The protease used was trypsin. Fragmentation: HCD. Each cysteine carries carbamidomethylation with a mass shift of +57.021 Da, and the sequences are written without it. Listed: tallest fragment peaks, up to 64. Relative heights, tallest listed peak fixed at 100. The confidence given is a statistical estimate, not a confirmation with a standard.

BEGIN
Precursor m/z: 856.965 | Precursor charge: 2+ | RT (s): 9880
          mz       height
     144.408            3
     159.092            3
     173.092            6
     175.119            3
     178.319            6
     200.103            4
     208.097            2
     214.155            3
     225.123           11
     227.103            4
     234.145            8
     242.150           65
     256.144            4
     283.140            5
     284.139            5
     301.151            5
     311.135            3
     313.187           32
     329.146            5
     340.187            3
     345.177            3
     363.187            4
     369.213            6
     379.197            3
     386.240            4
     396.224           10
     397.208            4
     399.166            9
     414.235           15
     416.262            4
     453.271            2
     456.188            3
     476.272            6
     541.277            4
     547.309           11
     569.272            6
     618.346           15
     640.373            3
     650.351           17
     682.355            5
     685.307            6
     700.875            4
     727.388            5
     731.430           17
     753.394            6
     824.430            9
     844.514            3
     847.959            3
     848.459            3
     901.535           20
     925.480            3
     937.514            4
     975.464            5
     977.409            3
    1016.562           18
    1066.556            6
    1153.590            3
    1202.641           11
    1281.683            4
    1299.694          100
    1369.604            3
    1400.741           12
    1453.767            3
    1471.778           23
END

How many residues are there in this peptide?
Residues: 16.

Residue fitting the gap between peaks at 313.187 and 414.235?
Subtraction gives 101.048, which matches the residue mass of threonine (T) (101.048).

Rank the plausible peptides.
LQATPWDGILAALESK
Match probability: 0.99

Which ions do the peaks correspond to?
234.145 (y2) | 363.187 (y3) | 476.272 (y4) | 547.309 (y5) | 618.346 (y6) | 731.430 (y7) | 844.514 (y8) | 901.535 (y9) | 1016.562 (y10) | 1202.641 (y11) | 1299.694 (y12) | 650.351 (y12^2) | 1400.741 (y13) | 700.875 (y13^2) | 1471.778 (y14) | 242.150 (b2) | 313.187 (b3) | 414.235 (b4) | 345.177 (y3-H2O) | 1281.683 (y12-H2O) | 1453.767 (y14-H2O) | 727.388 (y14-H2O^2) | 225.123 (b2-NH3) | 396.224 (b4-H2O) | 397.208 (b4-NH3) | 214.155 (a2) | 386.240 (a4) | 847.959 (p-H2O^2) | 848.459 (p-NH3^2) | 173.092 (AT internal) | 200.103 (QA internal) | 256.144 (PW-CO internal) | 283.140 (QAT-H2O internal) | 284.139 (PW internal) | 301.151 (QAT internal) | 399.166 (PWD internal) | 456.188 (PWDG internal) | 569.272 (PWDGI internal) | 682.355 (PWDGIL internal) | 159.092 (immonium W)

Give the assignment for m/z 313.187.
What appears at m/z 313.187 is b3, namely the first 3 residues (LQA), charge 1+.

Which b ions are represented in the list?
b2, b3 and b4.

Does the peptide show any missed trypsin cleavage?
No.